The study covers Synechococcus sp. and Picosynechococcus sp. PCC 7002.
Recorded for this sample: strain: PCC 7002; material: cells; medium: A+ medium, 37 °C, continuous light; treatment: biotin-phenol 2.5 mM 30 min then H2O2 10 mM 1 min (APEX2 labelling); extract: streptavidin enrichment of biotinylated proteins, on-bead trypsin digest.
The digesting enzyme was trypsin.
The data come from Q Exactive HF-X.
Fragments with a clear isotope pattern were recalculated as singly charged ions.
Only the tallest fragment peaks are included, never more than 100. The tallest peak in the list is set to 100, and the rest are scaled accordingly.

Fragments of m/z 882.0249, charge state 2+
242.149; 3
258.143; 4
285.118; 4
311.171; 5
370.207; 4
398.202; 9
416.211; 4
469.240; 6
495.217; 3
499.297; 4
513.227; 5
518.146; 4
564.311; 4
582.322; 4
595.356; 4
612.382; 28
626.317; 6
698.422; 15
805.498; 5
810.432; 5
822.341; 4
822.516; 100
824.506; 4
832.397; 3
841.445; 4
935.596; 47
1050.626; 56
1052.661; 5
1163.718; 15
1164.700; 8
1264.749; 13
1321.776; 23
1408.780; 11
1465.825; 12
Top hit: IALGSGTIDLPLPNLLR, 99%
Mods: none; Elemental formula: C80H139N21O23; Theoretical neutral mass: 1762.0353 Da; Precursor mass error: -0.0 ppm; Explained intensity: 75%; Cleavages seen: 8 of 16; Protein match: Putative nickel insertion protein (SYNPCC7002_A1710, B1XPA6); Neutral mass: 1762.035 Da; Residues the ladder does not order: I1-L3, G4-S5, P11-L12, P13-R17
Labelled peaks: internal ALG at 242.149, internal LGS at 258.143, b6 at 499.297, b7-H2O at 582.322, y5-NH3 at 595.356, y5 at 612.382, y7-NH3 at 805.498, b9-H2O at 810.432, y7 at 822.516, y8 at 935.596, y9 at 1050.626, y10 at 1163.718, y11 at 1264.749, y12 at 1321.776, y14 at 1465.825